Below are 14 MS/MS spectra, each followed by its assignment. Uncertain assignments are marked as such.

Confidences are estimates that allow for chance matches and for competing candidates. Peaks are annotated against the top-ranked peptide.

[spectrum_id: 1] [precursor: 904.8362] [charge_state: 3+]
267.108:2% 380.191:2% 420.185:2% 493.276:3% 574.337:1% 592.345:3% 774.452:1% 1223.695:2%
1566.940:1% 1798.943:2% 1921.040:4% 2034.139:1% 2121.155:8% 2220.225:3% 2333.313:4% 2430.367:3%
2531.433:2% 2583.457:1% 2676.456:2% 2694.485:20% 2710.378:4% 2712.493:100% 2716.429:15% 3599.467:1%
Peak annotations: 420.185: y3 +HTY, 1921.040: y17, 2034.139: y18 +I, 2121.155: y19 +S, 2220.225: y20 +V, 2333.313: y21 +L, 1223.695: y22^2 +L, 2583.457: y23 +H, 267.108: b2 +EH, 380.191: b3 +L, 493.276: b4 +L, 592.345: b5 +V, 2430.367: b22, 2531.433: b23 +T, 574.337: b5-18, 774.452: b7-18, 2712.493: precursor
Possible peptides:
* EHLLVSIPLLISHLEAESIVVHTY (prob. 90%)
Modifications: none
Calculated monoisotopic mass: 2711.4898 Da
Precursor error: -1.1 ppm
Bond coverage: 10 of 23
Protein match: Exportin-2 (Cse1l, Q9ERK4)
Protein positions: 498-521
Organism: Mus musculus
Neutral mass: 2711.487 Da

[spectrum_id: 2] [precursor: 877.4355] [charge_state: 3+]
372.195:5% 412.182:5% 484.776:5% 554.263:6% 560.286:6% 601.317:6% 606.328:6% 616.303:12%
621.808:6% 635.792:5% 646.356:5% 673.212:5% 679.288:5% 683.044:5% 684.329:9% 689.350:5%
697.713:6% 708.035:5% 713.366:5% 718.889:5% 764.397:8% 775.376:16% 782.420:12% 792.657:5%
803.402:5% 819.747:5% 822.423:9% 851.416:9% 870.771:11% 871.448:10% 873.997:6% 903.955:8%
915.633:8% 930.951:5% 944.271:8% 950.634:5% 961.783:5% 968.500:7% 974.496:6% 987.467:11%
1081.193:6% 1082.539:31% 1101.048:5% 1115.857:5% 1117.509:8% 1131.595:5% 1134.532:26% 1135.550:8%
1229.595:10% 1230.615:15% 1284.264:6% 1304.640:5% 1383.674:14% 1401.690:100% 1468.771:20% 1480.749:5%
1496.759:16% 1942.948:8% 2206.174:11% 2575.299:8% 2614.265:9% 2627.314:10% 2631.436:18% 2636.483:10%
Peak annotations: 560.286: y4, 987.467: y8, 1134.532: y9 +F, 1304.640: y11 +GI, 1401.690: y12 +P, 782.420: b7, 968.500: b8 +W, 1082.539: b9 +N, 1229.595: b10 +F, 1383.674: b12 +PG, 1496.759: b13 +I, 822.423: b14^2 +F, 1942.948: b17 +GNQ, 1117.509: y9-17, 764.397: b7-18, 1468.771: a13
Possible peptides:
* EAALHIFWNFPGIFGNQQQHYL (prob. 90%)
Modifications: none
Calculated monoisotopic mass: 2629.2866 Da
Precursor error: -0.7 ppm
Bond coverage: 10 of 21
Protein match: Importin-5 (Ipo5, Q8BKC5)
Protein positions: 149-170
Organism: Mus musculus
Neutral mass: 2629.285 Da

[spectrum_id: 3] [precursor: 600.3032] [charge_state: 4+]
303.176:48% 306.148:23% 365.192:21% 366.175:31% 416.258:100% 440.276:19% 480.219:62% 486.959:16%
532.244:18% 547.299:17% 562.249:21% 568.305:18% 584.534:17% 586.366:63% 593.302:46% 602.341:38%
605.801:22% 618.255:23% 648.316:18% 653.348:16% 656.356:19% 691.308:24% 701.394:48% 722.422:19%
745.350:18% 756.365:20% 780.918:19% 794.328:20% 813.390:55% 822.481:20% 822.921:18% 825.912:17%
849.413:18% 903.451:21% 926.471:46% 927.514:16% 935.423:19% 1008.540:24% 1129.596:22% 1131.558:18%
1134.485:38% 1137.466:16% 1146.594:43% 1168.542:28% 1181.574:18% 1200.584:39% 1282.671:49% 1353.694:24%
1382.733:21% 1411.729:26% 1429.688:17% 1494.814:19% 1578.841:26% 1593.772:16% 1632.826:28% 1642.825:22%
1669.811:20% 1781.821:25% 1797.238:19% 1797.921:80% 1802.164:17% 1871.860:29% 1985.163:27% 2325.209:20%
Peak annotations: 303.176: y2 +QR, 416.258: y3 +I, 586.366: y5 +GL, 701.394: y6 +D, 605.801: y11^2, 1642.825: y15, 903.451: y16^2 +Y, 366.175: b3 +DIH, 480.219: b4 +N, 593.302: b5 +I, 756.365: b6 +Y, 813.390: b7 +G, 926.471: b8 +L, 849.413: b15^2, 935.423: b17^2 +DG, 1146.594: y11-64, 1578.841: y15-64, 365.192: IHN internal
Possible peptides:
* DIHNIYGLYVHM(ox)AT(-h2o)ADGLIQR (prob. 85%)
Modifications: oxidation on M12 and dehydration on T14
Calculated monoisotopic mass: 2397.1899 Da
Precursor error: -2.6 ppm
Bond coverage: 12 of 20
Protein match: Neutral alpha-glucosidase AB (Ganab, Q8BHN3)
Protein positions: 570-590
Organism: Mus musculus
Neutral mass: 2397.184 Da

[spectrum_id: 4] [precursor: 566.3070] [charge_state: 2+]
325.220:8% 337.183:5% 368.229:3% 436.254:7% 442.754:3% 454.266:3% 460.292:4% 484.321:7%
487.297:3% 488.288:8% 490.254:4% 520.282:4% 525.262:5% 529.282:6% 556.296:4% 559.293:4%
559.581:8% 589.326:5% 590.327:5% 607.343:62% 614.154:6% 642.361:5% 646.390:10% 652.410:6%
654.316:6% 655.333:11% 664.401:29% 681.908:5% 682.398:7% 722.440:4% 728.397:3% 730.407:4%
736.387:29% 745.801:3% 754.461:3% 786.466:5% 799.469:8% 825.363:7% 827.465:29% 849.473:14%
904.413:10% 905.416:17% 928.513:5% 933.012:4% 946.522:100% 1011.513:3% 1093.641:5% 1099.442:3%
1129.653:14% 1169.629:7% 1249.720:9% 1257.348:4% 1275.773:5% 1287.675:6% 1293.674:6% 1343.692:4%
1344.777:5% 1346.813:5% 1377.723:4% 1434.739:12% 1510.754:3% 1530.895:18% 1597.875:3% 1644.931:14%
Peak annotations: 607.343: y5, 736.387: y6 +E, 946.522: y8 +PL, 525.262: b5, 849.473: b8 +PKV, 589.326: y5-18, 928.513: y8-18, 529.282: y9-17^2, 325.220: PKV internal, 454.266: EPKV internal, 488.288: PKVY internal, 664.401: PLEPKV internal
Possible peptides:
* GQPLEPKVYT (prob. 80%)
Neutral mass: 1130.599 Da

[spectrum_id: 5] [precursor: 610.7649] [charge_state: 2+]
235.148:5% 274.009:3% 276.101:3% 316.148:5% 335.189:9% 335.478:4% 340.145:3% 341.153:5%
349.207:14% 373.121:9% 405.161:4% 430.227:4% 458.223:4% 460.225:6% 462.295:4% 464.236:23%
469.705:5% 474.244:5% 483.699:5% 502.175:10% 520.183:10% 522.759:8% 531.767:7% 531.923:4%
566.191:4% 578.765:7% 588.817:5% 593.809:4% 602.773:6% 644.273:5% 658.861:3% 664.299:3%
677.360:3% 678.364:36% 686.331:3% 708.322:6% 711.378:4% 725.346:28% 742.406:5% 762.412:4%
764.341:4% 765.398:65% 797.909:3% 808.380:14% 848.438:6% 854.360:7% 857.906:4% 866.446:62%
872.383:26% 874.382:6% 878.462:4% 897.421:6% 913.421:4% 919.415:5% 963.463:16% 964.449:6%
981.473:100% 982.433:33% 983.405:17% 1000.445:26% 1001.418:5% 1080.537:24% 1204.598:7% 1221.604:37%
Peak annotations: 335.189: y3 +TSK, 464.236: y4 +E, 725.346: y6 +NF, 872.383: y7 +M(ox), 1000.445: y8 +Q, 708.322: y6-17, 808.380: y7-64, 982.433: y8-18, 578.765: precursor-64^2
Possible peptides:
* GYQM(ox)NFETSK (prob. 99%)
Modifications: oxidation on M4
Calculated monoisotopic mass: 1219.5179 Da
Precursor error: -2.2 ppm
Bond coverage: 5 of 9
Protein match: Non-selective voltage-gated ion channel VDAC1 (Vdac1, Q60932)
Protein positions: 165-174
Organism: Mus musculus
Neutral mass: 1219.515 Da

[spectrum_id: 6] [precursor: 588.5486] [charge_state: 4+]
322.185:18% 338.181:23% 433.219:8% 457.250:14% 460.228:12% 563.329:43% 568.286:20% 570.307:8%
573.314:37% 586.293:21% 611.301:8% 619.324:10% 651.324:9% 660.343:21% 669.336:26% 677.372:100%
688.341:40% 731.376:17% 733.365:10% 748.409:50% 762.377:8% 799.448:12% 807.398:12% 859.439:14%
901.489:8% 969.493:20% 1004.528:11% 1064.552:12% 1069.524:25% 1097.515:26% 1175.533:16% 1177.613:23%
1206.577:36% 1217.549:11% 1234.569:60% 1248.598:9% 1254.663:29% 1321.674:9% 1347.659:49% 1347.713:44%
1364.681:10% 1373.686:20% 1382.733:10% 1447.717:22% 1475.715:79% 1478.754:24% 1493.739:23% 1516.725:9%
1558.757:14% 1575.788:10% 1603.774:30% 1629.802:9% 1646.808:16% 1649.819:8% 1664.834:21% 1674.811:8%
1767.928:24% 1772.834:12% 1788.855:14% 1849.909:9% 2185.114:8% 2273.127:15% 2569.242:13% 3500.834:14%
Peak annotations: 322.185: y2 +FR, 563.329: y4 +IQ, 677.372: y5 +N, 748.409: y6 +A, 1004.528: y8 +QQ, 1254.663: y10 +HL, 1478.754: y12 +SH, 1664.834: y13 +W, 586.293: b5, 1097.515: b9, 1234.569: b10 +H, 1347.659: b11 +L, 1475.715: b12 +Q, 1603.774: b13 +Q, 1674.811: b14 +A, 1788.855: b15 +N, 433.219: y3-17, 660.343: y5-17, 731.376: y6-17, 859.439: y7-17, 619.324: y10-17^2, 338.181: b3-18, 568.286: b5-18, 669.336: b6-18, 1217.549: b10-17, 1069.524: a9, 1206.577: a10, 1447.717: a12, 1575.788: a13, 1646.808: a14
Possible peptides:
* QNLFT(-h2o)TWSHHLQQANIQFR (prob. 70%)
* QNLFTT(-h2o)WSHHLQQANIQFR (prob. 10%)
Same sequence; the site is what is uncertain.
Neutral mass: 2350.165 Da

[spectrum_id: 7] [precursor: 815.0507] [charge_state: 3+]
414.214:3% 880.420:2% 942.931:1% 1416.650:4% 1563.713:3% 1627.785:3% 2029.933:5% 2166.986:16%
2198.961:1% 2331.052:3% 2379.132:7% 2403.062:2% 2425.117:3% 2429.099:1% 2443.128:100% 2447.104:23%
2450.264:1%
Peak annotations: 880.420: y8, 2029.933: y18, 2166.986: y19 +H, 414.214: b3 +LYH, 1416.650: b12, 1563.713: b13 +F, 2443.128: precursor
Possible peptides:
* LYHFNLSTSTHDFPAM(ox)FGDVK (prob. 55%)
Neutral mass: 2442.130 Da

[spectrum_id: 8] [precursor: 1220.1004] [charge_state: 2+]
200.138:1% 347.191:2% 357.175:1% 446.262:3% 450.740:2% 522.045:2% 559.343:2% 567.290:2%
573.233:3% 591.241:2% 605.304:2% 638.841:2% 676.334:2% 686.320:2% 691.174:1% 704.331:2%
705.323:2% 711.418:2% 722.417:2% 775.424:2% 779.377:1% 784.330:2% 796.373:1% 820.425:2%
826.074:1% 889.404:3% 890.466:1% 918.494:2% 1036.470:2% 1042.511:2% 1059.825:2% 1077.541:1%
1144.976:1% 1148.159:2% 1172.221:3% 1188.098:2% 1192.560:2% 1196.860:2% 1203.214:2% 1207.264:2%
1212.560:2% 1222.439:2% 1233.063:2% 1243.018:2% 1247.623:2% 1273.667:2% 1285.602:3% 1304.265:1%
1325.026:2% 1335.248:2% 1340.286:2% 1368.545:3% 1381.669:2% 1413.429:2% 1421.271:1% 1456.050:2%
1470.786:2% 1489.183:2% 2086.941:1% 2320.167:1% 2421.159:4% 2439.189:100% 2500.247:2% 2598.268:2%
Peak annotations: 347.191: y3 +AEK, 446.262: y4 +V, 559.343: y5 +L, 1247.623: y11, 357.175: b4, 591.241: b6 +SM(ox), 704.331: b7 +I, 889.404: b9 +GQ, 1036.470: b10 +F, 1192.560: b12 +GV, 775.424: y7-18, 573.233: b6-18, 686.320: b7-18, 676.334: a7, 1188.098: precursor-64^2, 2439.189: precursor
Possible peptides:
* GADISM(ox)IGQFGVGFYSAYLVAEK (prob. 90%)
Modifications: oxidation on M6
Calculated monoisotopic mass: 2438.1828 Da
Precursor error: +1.4 ppm
Bond coverage: 9 of 22
Neutral mass: 2438.186 Da

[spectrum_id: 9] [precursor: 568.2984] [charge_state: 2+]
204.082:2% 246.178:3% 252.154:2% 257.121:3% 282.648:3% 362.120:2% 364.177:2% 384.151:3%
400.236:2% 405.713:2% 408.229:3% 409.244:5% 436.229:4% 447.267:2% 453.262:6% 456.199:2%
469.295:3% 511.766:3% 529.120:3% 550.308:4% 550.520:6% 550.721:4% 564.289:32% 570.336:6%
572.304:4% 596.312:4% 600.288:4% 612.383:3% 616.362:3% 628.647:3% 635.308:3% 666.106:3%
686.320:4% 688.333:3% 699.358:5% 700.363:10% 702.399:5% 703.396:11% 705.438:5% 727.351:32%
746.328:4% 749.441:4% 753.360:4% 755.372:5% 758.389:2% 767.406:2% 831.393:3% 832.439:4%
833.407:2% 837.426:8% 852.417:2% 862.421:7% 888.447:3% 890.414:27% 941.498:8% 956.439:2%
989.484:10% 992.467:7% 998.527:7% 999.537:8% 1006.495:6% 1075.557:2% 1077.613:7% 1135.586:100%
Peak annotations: 246.178: y2 +VK, 409.244: y3 +Y, 572.304: y4 +Y, 700.363: y5 +Q, 941.498: y7 +LQ, 998.527: y8 +G, 436.229: b4, 564.289: b5 +Q, 282.648: b5^2, 727.351: b6 +Y, 364.177: b6^2, 890.414: b7 +Y, 989.484: b8 +V, 699.358: a6, 862.421: a7, 1135.586: precursor, 999.537: y8 M+1
Possible peptides:
* HGLQQYYVK (prob. 99%)
Modifications: none
Calculated monoisotopic mass: 1134.5822 Da
Precursor error: +0.0 ppm
Bond coverage: 7 of 8
Neutral mass: 1134.582 Da

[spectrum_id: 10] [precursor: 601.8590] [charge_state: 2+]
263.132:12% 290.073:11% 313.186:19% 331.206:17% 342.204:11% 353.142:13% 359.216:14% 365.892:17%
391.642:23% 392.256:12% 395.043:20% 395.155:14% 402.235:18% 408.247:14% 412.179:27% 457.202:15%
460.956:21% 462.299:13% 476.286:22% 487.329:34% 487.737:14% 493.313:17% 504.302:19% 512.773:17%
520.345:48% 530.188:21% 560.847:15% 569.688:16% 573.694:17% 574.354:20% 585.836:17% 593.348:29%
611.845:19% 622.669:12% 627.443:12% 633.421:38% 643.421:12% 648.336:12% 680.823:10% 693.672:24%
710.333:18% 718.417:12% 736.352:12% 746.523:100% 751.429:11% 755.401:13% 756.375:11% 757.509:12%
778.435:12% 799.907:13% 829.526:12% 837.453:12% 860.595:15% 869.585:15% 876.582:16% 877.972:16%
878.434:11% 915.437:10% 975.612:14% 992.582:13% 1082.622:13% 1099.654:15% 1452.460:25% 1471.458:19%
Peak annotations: 520.345: y4, 633.421: y5 +L, 746.523: y6 +L, 457.202: b4, 593.348: precursor-17^2
Possible peptides:
* NNDLLLFILK (prob. 25%)
Neutral mass: 1201.703 Da

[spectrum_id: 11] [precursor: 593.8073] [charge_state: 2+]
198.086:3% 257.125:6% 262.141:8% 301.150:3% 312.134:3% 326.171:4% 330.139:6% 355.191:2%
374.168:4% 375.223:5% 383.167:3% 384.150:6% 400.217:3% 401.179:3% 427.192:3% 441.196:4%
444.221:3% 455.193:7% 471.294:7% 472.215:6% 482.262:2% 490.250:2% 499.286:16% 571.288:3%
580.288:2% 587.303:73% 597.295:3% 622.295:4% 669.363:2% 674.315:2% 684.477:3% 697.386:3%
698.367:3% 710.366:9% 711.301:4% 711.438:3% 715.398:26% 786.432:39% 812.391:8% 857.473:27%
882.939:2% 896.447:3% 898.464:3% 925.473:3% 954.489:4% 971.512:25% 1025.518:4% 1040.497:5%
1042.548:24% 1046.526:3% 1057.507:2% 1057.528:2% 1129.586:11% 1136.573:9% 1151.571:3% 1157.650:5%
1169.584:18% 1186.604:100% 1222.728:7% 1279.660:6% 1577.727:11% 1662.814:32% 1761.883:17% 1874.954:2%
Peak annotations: 262.141: y2 +DK, 375.223: y3 +L, 490.250: y4 +D, 587.303: y5 +P, 715.398: y6 +K, 786.432: y7 +A, 857.473: y8 +A, 971.512: y9 +N, 1042.548: y10 +A, 1129.586: y11 +S, 330.139: b4, 401.179: b5 +A, 472.215: b6 +A, 812.391: b9 +KPD, 925.473: b10 +L, 1040.497: b11 +D, 697.386: y6-18, 698.367: y6-17, 954.489: y9-17, 1025.518: y10-17, 198.086: b3-18, 312.134: b4-18, 383.167: b5-18, 384.150: b5-17, 455.193: b6-17, 444.221: a6, 1186.604: precursor, 257.125: ANA internal, 326.171: PDL internal, 441.196: PDLD internal
Possible peptides:
* GSANAAKPDLDK (prob. 99%)
Modifications: none
Calculated monoisotopic mass: 1185.5990 Da
Precursor error: +0.9 ppm
Bond coverage: 11 of 11
Neutral mass: 1185.600 Da

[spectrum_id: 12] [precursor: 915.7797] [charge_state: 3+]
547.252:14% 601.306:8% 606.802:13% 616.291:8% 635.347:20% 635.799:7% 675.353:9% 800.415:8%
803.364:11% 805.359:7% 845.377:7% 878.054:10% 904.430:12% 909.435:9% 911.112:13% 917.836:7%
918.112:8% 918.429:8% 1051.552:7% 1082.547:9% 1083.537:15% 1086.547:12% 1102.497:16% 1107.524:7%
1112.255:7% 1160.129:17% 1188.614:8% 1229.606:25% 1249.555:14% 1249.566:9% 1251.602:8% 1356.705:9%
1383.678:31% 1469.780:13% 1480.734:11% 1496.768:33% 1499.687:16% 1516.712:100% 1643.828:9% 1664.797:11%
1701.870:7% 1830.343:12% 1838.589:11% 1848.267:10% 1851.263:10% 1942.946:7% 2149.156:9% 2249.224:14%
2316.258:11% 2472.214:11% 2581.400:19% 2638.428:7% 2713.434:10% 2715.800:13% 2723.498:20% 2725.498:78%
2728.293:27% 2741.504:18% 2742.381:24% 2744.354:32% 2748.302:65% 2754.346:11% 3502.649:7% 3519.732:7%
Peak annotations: 547.252: y4, 803.364: y6 +QQ, 1102.497: y9 +GNQ, 1249.555: y10 +F, 1516.712: y13 +PGI, 635.347: b6, 1082.547: b9 +FWN, 1229.606: b10 +F, 1383.678: b12 +PG, 1496.768: b13 +I, 1643.828: b14 +F, 1942.946: b17 +GNQ, 1499.687: y13-17
Possible peptides:
* EAALHIFWNFPGIFGNQQQHYLD (prob. 90%)
Modifications: none
Calculated monoisotopic mass: 2744.3136 Da
Precursor error: +1.3 ppm
Bond coverage: 8 of 22
Protein match: Importin-5 (Ipo5, Q8BKC5)
Protein positions: 149-171
Organism: Mus musculus
Neutral mass: 2744.317 Da

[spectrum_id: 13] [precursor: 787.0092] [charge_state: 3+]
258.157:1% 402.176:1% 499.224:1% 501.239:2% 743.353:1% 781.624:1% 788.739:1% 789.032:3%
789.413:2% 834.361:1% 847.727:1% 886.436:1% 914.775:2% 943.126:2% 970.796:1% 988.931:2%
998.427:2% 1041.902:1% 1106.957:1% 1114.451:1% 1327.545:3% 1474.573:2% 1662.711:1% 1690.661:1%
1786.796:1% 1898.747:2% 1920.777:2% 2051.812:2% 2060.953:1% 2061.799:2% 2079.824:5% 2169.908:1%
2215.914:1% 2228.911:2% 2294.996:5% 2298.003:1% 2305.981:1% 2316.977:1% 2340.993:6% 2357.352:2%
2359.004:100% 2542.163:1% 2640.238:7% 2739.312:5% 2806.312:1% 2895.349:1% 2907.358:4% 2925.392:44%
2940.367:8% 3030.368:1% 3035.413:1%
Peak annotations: 1662.711: y13, 988.931: y15^2 +WQ, 834.361: b7, 499.224: b8^2 +Y, 1327.545: b11 +SEN, 1474.573: b12 +M(ox), 1106.957: b18^2, 1690.661: b14-18, 2359.004: precursor
Possible peptides:
* TSGHWQHYSENM(ox)FSFEVEK (prob. 85%)
Modifications: oxidation on M12
Calculated monoisotopic mass: 2358.0011 Da
Precursor error: +2.0 ppm
Bond coverage: 7 of 18
Protein match: Threonine--tRNA ligase 1, cytoplasmic (Tars1, Q9D0R2)
Protein positions: 384-402
Organism: Mus musculus
Neutral mass: 2358.006 Da

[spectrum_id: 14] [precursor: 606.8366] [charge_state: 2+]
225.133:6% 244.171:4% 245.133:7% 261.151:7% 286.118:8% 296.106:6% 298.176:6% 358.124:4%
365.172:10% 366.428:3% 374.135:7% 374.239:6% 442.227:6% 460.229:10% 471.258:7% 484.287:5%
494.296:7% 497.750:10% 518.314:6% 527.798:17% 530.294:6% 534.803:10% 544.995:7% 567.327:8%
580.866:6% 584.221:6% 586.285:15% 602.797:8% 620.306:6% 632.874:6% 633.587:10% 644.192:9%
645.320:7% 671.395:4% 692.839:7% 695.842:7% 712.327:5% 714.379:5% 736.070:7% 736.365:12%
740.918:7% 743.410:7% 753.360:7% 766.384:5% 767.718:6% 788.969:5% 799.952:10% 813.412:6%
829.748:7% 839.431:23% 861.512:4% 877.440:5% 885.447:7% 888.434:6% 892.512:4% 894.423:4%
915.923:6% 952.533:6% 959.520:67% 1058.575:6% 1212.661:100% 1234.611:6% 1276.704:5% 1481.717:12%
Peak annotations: 261.151: y2 +NK, 374.239: y3 +L, 959.520: y8, 1058.575: y9 +V, 839.431: b8, 952.533: b9 +L, 471.258: y8-18^2, 1212.661: precursor
Possible peptides:
* PGVPM(ox)EIVLNK (prob. 35%)
Neutral mass: 1211.659 Da

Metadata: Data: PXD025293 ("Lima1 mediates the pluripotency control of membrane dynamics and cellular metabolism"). The sample is from Mus musculus. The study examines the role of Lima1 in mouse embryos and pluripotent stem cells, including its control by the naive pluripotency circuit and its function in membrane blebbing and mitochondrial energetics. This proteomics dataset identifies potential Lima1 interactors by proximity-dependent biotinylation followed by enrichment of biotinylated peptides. Proximity-biotinylated lysates (1 mg) digested with LysC/trypsin; biotinylated peptides enriched with anti-biotin antibody beads; C18 Stage tips; nanoElute C18 90 min gradient; timsTOF Pro positive mode PASEF. Digested with trypsin. Data acquired on timsTOF Pro. Note that fragments of known charge are reported as if singly charged.